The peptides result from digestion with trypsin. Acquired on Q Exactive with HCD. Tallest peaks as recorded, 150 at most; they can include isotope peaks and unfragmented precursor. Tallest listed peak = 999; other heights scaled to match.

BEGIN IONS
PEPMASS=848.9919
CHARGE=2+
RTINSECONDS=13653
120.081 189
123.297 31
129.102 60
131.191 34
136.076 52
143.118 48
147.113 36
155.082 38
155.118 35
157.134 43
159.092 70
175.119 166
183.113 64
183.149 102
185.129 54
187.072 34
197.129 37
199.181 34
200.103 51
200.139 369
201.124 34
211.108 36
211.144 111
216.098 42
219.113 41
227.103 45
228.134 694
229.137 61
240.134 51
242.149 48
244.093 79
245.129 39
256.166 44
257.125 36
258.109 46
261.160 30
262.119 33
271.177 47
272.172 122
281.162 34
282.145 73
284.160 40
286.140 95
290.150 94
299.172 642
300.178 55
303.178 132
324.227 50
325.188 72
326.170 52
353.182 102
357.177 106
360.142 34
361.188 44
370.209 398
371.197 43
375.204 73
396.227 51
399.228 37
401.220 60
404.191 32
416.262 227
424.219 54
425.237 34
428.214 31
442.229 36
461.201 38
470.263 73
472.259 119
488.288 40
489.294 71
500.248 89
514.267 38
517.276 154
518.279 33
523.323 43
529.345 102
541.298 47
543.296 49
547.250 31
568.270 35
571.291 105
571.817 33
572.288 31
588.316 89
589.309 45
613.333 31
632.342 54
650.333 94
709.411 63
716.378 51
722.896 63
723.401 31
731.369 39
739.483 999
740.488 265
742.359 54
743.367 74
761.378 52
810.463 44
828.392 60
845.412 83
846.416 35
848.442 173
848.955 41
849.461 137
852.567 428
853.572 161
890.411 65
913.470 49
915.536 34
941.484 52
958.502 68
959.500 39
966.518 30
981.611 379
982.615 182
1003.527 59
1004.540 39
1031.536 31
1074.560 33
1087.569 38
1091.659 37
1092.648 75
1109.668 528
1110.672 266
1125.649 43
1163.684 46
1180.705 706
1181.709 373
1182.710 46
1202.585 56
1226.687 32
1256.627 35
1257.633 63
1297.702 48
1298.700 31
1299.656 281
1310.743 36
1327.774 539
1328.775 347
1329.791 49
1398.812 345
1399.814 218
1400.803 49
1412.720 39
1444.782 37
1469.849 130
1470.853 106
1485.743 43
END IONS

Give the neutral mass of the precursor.
Taking the proton mass 1.00728 off the m/z and then multiplying by 2 gives 1695.969 Da.

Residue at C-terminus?
R = arginine.

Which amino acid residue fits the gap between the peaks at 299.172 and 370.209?
The gap comes to 71.037. The residue that fits is alanine (A), residue mass 71.037.

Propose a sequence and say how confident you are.
NLAAFAQELPLLLQR
Chance of being right: 0.99

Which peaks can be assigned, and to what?
y1 (175.119), y2 (303.178), y3 (416.262), y4 (529.345), y6 (739.483), y7 (852.567), y8 (981.611), y9 (1109.668), y10 (1180.705), y11 (1327.774), y12 (1398.812), y13 (1469.849), b2 (228.134), b3 (299.172), b4 (370.209), b5 (517.276), b6 (588.316), b7 (716.378), b8 (845.412), b9 (958.502), y9-18 (1091.659), y9-17 (1092.648), y10-17 (1163.684), y11-17 (1310.743), b2-17 (211.108), b3-18 (281.162), b3-17 (282.145), b4-17 (353.182), b5-17 (500.248), b6-17 (571.291), b8-17 (828.392), a2 (200.139), a3 (271.177), internal LA-28 (157.134), internal LP-28 (183.149), internal LA (185.129), internal AQ (200.103), internal LP (211.144), internal AF (219.113), internal LQ (242.149), internal LAA (256.166), internal QE (258.109), internal AAF (290.150), internal LPL (324.227), internal AAFA (361.188), internal AQEL (442.229), immonium F (120.081), b2 isotope (229.137), b3 isotope (300.178), b5 isotope (518.279), y6 isotope (740.488), b8 isotope (846.416), y7 isotope (853.572), b9 isotope (959.500), y8 isotope (982.615), y9 isotope (1110.672), y10 isotope (1181.709), y10 2nd isotope (1182.710), y11 isotope (1328.775), y12 isotope (1399.814), y13 isotope (1470.853)